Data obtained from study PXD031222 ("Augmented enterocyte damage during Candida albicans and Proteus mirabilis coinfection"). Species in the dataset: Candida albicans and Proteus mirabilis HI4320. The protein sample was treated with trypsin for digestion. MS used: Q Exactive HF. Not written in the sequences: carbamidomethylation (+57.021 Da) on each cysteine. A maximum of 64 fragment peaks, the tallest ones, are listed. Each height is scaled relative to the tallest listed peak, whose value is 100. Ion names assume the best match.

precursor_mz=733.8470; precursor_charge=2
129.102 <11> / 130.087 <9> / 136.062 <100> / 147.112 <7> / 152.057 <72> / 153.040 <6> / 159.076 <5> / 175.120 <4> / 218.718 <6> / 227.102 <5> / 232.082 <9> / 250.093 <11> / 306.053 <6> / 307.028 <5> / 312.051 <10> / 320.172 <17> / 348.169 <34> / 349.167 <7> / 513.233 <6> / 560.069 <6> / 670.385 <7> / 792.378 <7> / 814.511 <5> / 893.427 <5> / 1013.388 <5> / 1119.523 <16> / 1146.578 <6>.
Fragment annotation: 147.112 y1, 792.378 y8, 893.427 y9, 1119.523 y11, 348.169 b3, 129.102 y1-H2O, 130.087 y1-NH3, 320.172 a3
Call: [-17.0265]-QVHPETANSSNTAK, 90%
Elemental formula: C60H95N19O24
Theoretical neutral mass: 1465.6797 Da
Mass error: -0.2 ppm
Intensity explained: 28%
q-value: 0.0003
Organism: Proteus mirabilis